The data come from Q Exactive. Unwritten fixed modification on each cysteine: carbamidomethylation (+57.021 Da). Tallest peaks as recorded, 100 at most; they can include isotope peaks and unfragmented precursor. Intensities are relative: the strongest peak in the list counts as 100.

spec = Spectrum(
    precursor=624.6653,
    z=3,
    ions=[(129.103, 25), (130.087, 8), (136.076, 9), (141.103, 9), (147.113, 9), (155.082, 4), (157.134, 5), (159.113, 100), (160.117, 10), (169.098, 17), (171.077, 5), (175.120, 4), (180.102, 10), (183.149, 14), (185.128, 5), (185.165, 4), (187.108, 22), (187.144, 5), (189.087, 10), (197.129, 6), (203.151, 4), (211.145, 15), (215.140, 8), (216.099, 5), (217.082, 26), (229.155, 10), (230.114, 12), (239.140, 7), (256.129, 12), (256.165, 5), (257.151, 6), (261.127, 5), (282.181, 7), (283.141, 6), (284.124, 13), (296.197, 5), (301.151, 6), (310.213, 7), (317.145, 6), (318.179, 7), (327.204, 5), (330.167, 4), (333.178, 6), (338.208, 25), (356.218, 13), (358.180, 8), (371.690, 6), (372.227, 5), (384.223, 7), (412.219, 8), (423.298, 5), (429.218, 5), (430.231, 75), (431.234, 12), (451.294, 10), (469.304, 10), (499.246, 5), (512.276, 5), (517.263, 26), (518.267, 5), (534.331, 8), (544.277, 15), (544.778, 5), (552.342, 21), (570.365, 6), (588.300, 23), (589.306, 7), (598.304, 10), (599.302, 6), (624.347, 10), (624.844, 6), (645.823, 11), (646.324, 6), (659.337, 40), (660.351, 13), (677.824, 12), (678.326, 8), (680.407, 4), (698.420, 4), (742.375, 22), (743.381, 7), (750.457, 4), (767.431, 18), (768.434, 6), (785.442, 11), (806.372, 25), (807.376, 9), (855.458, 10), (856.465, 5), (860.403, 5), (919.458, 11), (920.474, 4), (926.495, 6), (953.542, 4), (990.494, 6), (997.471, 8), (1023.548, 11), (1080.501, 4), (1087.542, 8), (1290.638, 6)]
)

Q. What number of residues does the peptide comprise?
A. Residue count: 18.

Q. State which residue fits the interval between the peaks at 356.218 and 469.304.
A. The distance between the peaks is 113.086, which fits the residue mass of leucine or isoleucine (L/I), 113.084.

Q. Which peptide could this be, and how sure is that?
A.
1. Q[Deamidated]ILLTQSPAIMSASPGQ[Deamidated]K | 99%

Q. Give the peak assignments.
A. y4 = 430.23, y5 = 517.26, y1-H2O = 129.10, b3-H2O = 338.21, y8 = 806.37, y6 = 588.30, b5-H2O = 552.34, b7-H2O = 767.43, y11++ = 544.28, b3 = 356.22, int(PGQ[Deamidated]) = 284.12, y4 iso1 = 431.23, int(SPA) = 256.13, y9 = 919.46, b7 = 785.44, b4-H2O = 451.29, b4 = 469.30, y8 iso1 = 807.38, y1 = 147.11, y4-H2O = 412.22, y1-NH3 = 130.09, y11 = 1087.54, a2 = 215.14, y6 iso1 = 589.31, int(PAI) = 282.18, y10 = 990.49, int(TQS) = 317.15, b7-H2O iso1 = 768.43, y3 = 333.18, y11++ iso1 = 544.78, y5 iso1 = 518.27, y9 iso1 = 920.47

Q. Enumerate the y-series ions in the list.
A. y1, y3, y4, y5, y6, y8, y9, y10 and y11.

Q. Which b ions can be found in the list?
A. b3, b4 and b7.

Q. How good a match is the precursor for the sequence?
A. m/z calculated: 624.6643. Resulting error: +1.6 ppm.

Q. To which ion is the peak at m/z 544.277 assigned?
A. The signal at m/z 544.277 corresponds to y11++, namely the last 11 residues (PAIMSASPGQK), charge 2+.